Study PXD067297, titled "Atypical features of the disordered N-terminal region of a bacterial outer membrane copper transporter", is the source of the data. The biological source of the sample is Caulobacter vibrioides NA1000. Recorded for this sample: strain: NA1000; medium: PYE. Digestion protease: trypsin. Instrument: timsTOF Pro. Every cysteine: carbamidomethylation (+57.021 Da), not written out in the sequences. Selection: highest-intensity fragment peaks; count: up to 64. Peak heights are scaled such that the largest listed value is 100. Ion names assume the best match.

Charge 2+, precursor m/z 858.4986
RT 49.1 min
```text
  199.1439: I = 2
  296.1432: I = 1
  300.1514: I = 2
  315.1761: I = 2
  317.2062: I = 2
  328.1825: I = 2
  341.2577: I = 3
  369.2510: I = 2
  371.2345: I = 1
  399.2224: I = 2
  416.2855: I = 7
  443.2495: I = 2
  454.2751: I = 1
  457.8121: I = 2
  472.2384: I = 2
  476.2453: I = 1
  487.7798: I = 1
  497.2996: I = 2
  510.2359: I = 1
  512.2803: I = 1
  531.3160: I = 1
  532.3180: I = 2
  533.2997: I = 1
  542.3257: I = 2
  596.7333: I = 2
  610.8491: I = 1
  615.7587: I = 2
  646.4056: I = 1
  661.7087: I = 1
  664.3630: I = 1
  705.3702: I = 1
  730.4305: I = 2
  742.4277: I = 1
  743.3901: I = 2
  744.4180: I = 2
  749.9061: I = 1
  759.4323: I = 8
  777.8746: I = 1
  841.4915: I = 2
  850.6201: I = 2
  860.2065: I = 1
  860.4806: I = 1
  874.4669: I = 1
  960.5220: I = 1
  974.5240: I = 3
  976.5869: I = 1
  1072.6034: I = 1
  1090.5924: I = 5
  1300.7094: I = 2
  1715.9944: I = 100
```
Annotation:
- 416.2855: y4
- 531.3160: y5
- 759.4323: y14^2
- 199.1439: b2
- 369.2510: b4
- 1072.6034: b10
- 1300.7094: b12
- 341.2577: a4
- 1715.9944: precursor
Ranking: {"VVGIEKDFAIIDVGLK": 0.90}
Explained intensity: 65%
Cleavages seen: 5 of 15
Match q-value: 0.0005
Residues the ladder does not order: G3-I4, E5-I10, V13-K16